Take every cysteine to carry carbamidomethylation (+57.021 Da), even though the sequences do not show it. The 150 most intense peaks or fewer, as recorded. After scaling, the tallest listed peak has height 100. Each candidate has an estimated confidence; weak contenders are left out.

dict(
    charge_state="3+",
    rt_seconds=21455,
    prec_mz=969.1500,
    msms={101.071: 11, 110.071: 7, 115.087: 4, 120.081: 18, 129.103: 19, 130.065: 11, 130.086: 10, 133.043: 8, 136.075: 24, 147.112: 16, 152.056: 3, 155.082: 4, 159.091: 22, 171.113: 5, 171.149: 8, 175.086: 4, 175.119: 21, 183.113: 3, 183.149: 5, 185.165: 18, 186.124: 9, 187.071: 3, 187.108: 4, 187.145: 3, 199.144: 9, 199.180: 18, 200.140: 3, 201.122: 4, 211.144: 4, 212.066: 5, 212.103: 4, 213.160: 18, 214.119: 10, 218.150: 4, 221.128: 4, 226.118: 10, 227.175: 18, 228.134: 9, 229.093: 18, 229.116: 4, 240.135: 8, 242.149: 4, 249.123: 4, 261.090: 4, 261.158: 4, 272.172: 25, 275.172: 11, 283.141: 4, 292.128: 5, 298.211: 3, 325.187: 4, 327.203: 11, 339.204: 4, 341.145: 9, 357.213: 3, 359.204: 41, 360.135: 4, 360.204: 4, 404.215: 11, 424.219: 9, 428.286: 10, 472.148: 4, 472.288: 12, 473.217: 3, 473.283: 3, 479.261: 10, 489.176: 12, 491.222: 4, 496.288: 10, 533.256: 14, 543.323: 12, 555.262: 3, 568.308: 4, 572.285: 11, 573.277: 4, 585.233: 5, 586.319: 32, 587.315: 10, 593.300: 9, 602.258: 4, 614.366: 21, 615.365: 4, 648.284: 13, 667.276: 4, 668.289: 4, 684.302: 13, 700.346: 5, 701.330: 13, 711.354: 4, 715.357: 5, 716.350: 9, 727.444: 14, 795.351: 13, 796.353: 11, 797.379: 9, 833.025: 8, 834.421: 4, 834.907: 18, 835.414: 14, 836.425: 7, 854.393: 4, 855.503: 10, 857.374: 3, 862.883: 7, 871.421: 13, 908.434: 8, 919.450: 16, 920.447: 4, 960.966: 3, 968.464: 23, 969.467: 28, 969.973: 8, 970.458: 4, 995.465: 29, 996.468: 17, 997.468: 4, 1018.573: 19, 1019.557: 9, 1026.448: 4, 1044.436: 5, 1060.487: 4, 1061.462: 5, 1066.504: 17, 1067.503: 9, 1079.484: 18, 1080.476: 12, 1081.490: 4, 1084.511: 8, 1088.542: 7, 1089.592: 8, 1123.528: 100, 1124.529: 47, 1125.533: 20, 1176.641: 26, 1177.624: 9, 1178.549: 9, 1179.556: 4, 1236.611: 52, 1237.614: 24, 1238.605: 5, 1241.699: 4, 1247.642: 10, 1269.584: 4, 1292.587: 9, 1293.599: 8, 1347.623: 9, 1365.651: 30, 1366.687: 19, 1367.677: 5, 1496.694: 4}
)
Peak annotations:
* 147.11 = y1 +K
* 218.15 = y2 +A
* 275.17 = y3 +G
* 404.22 = y4 +E
* 533.26 = y5 +E
* 648.28 = y6 +D
* 795.35 = y7 +F
* 908.43 = y8 +L
* 995.47 = y9 +S
* 1066.50 = y10 +A
* 1123.53 = y11 +G
* 1236.61 = y12 +I
* 1365.65 = y13 +E
* 1496.69 = y14 +M
* 862.88 = y16 2+ +NN
* 129.10 = y1-H2O
* 130.09 = y1-NH3
* 200.14 = y2-H2O
* 201.12 = y2-NH3
* 242.15 = int. IGA
* 327.20 = int. VLN
* 360.14 = int. NNM
* 473.22 = int. LNNM
* 489.18 = int. NNME
* 120.08 = F immonium
* 136.08 = Y immonium
* 796.35 = y7 isotope
* 996.47 = y9 isotope
* 997.47 = y9 2nd isotope
* 1067.50 = y10 isotope
* 1124.53 = y11 isotope
* 1125.53 = y11 2nd isotope
* 1237.61 = y12 isotope
Candidate: GGMAYTFLKVLNNMEIGASLFDEEGAK (confidence 90%)
Modifications: none; Chemical formula: C129H201N31O41S2; Theoretical neutral mass: 2904.4038 Da; Precursor error: +8.4 ppm; Matched intensity: 35%; Protein: Phosphoglycerate kinase 2 (PGK2, P07205); Position in protein: 238-264; Measured neutral mass: 2904.428 Da

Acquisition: The biological material was derived from Homo sapiens. Conditions of this sample: material: ejaculated spermatozoa. Ion dissociation was performed by HCD.